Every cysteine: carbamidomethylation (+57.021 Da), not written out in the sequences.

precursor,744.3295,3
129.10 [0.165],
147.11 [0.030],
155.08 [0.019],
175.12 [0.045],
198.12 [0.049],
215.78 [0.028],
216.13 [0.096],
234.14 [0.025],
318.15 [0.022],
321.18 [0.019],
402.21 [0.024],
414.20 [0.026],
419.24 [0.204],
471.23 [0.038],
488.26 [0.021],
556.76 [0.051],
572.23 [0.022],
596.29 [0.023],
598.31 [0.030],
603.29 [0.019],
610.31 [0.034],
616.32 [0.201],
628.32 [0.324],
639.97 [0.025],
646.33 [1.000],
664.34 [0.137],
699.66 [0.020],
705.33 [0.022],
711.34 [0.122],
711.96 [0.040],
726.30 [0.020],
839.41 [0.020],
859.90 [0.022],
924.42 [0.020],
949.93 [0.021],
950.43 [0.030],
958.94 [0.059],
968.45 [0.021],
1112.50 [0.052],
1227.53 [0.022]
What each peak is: none
Proposed sequence: not identified

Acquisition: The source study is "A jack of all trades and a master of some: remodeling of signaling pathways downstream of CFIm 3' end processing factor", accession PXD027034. Sample origin: Homo sapiens. Experimental condition: material: cultured cells (cell line). Spectra were acquired on Q Exactive HF.